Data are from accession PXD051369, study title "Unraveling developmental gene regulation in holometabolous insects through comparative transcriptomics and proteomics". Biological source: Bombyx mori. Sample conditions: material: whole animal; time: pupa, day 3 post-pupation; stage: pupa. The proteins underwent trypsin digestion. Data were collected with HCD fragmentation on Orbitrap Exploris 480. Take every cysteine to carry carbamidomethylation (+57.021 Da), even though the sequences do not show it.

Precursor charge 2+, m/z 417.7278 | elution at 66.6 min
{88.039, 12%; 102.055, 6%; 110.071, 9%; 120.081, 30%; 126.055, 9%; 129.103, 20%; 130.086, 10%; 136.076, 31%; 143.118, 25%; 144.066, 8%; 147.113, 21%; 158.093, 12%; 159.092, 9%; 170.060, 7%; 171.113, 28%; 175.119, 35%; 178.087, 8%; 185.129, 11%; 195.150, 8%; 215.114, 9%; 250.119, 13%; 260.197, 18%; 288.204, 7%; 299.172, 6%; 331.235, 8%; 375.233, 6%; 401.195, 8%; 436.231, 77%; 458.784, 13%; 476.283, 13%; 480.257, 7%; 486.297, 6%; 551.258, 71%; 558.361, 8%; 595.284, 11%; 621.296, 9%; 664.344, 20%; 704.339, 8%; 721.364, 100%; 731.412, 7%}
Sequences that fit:
* IGIN[+0.9840]GFGR	98%
Chemical formula: C37H59N11O11
Theoretical neutral mass: 833.4396 Da
Precursor error: +1.8 ppm
Bonds covered: 5 of 7
Neutral mass: 833.441 Da
Assigned peaks: 721.364 (y7), 436.231 (y4), 551.258 (y5), 175.119 (y1), 120.081 (imm(F)), 171.113 (b2), 143.118 (a2), 664.344 (y6), 158.093 (y1-NH3), 215.114 (y2-NH3), 704.339 (y7-NH3)